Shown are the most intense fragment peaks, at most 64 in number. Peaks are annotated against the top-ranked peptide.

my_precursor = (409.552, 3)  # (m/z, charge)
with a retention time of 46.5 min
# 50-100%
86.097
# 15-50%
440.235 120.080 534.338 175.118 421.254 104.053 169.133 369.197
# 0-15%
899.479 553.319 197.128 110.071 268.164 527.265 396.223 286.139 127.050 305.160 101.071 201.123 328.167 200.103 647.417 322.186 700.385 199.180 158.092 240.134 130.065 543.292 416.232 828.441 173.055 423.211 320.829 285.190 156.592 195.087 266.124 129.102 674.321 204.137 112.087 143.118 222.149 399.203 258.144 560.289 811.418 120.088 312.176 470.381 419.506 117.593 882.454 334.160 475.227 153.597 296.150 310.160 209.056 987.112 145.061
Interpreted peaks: 175.118 [y1 +R], 312.176 [y2 +H], 156.592 [y2++], 369.197 [y3 +G], 440.235 [y4 +A], 553.319 [y5 +L], 700.385 [y6 +F], 828.441 [y7 +Q], 899.479 [y8 +A], 328.167 [b3 +MPV], 399.203 [b4 +A], 527.265 [b5 +Q], 158.092 [y1-NH3], 423.211 [y4-NH3], 811.418 [y7-NH3], 882.454 [y8-NH3], 310.160 [b3-H2O], 169.133 [int PV-CO], 195.087 [int GH], 197.128 [int PV], 200.103 [int AQ], 266.124 [int AGH], 268.164 [int PVA], 396.223 [int PVAQ], 543.292 [int PVAQF], 86.097 [imm(L/I)], 101.071 [imm(Q)], 104.053 [imm(M)], 110.071 [imm(H)], 112.087 [imm(R-NH3)], 120.080 [imm(F)]
Sequences that fit:
1. MPVAQFLAGHR [high]
Modified residues: none
Formula: C55H87N17O13S
Theoretical neutral mass: 1225.6390 Da
Bond coverage: 8 of 10
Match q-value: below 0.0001
Source protein: Methionyl-tRNA formyltransferase (fmt, A0A0K2G7B3)
Residues: 286-296
Measured neutral mass: 1225.634 Da
Residues the ladder does not order: M1-V3

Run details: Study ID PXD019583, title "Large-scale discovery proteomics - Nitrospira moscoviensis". The specimen is from Nitrospira moscoviensis. Recorded for this sample: run type: fraction series; strain: M-1; genome: NZ_CP011801.1; material: cells; medium: NOB mineral salts medium with nitrite; setting: membrane bioreactor, steady state; extract: soluble protein fraction, high pH reversed-phase fractionated; fraction: high pH fraction 8. Digestion was done with trypsin. The instrument was Q Exactive.